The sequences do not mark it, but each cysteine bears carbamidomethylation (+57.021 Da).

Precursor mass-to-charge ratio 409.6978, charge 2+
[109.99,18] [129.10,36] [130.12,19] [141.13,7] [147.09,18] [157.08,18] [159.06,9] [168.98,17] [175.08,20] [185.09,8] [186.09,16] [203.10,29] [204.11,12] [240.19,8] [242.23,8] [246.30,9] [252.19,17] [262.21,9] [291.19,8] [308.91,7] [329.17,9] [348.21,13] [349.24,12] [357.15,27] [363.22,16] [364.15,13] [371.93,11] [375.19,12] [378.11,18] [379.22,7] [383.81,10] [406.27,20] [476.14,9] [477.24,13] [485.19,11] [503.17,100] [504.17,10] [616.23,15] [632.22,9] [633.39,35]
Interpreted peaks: 503.17 is y5 | 129.10 is y1-H2O | 203.10 is b2 | 175.08 is a2 | 406.27 is y4 | 147.09 is y1 | 252.19 is y5^2 | 616.23 is y6 | 504.17 is y5+i | 262.21 is y2 | 185.09 is b2-H2O | 308.91 is y6^2
Rank 1: SDLPGSDK
Match probability: 99%
Lower-ranked matches: none in contention
Modified residues: none
Elemental formula: C33H55N9O15
Calculated mass: 817.3818 Da
Backbone bonds with an ion: 5 of 7
Organism: Homo sapiens
Residues the ladder does not order: S1-D2, G5-S6

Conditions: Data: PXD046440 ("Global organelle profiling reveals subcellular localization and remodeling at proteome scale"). The study covers Homo sapiens and Human coronavirus OC43. Conditions of this sample: strain: HEK293; material: cells. The digestion used trypsin. Measured on Orbitrap Fusion Lumos (HCD). The fragment scans are low resolution (about ±0.5 m/z).